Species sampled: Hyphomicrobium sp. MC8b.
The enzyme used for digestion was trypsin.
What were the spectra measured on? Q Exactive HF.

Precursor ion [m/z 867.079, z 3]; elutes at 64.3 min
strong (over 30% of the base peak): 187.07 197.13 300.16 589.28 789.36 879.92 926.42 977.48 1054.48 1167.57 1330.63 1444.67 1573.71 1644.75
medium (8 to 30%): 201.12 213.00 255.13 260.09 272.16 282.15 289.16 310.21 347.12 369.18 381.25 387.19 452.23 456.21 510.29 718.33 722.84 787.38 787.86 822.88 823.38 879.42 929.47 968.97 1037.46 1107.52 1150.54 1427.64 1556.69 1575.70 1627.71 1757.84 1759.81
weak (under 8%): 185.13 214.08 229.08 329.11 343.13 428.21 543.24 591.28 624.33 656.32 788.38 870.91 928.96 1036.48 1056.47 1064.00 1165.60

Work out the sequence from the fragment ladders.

The precursor's neutral mass is 2598.215 Da, given m/z 867.079 and charge 3+.

The y series goes from the C-terminus, and its starting value is water plus a proton (19.018):
y2 289.16: +270.14 = a gap that could be N + R
y3 452.23: +163.07 = Y
y4 589.28: +137.05 = H
y5 718.33: +129.05 = E
y6 789.36: +71.03 = A
y7 926.42: +137.06 = H
y8 1054.48: +128.06 = Q
y9 1167.57: +113.09 = L/I
y10 1330.63: +163.06 = Y
y11 1444.67: +114.04 = N
y12 1573.71: +129.04 = E
y13 1644.75: +71.04 = A
y14 1757.84: +113.09 = L/I
From the final y ion to the whole peptide (MH+): 841.38 = a gap (residues unknown)

For the b series, read from the N-terminus and start from a proton (1.007):
b 187.07: +186.06 = a gap that could be W, or A + D, or E + G
b 300.16: +113.09 = L/I
b 387.19: +87.03 = S

Joining the ladders at b 387.19 and y 1757.84: 455.20 = a gap (residues unknown)

Combined: [186.06]LS[455.20]LAENYLQHAEHY[270.14]. These steps give only the mass of each gap. Leu and Ile weigh the same, so both are written L.

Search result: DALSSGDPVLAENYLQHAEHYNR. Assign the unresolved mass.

186.06 = DA (calculated 186.064)
455.20 = SGDPV (calculated 455.202)
270.14 = NR (calculated 270.144)
Total: 2598.210 Da calculated, 2598.215 Da from the precursor.

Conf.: confident
Ion assignments: y2+ +NR at 289.16 | y3+ +Y at 452.23 | y4+ +H at 589.28 | y5+ +E at 718.33 | y6+ +A at 789.36 | y7+ +H at 926.42 | y8+ +Q at 1054.48 | y9+ +L at 1167.57 | y10+ +Y at 1330.63 | y11+ +N at 1444.67 | y11++ at 722.84 | y12+ +E at 1573.71 | y13+ +A at 1644.75 | y13++ at 822.88 | y14+ +L at 1757.84 | y14++ at 879.42 | y15++ +V at 928.96 | y16++ +P at 977.48 | y20++ at 1150.54 | b2+ +DA at 187.07 | b3+ +L at 300.16 | b4+ +S at 387.19 | y8-H2O+ at 1036.48 | y8-NH3+ at 1037.46 | y11-NH3+ at 1427.64 | y12-NH3+ at 1556.69 | y13-NH3+ at 1627.71 | y14-NH3++ at 870.91 | y16-NH3++ at 968.97 | b3-H2O+ at 282.15 | b4-H2O+ at 369.18 | b5-H2O+ at 456.21 | a3+ at 272.16 | AL internal at 185.13 | PV internal at 197.13 | LS internal at 201.12 | SGD internal at 260.09 | PVL internal at 310.21 | SSGD internal at 347.12 | PVLA internal at 381.25 | LAEN internal at 428.21 | PVLAE internal at 510.29 | PVLAEN internal at 624.33 | y13++ isotope at 823.38 | y14++ isotope at 879.92 | y15++ isotope at 929.47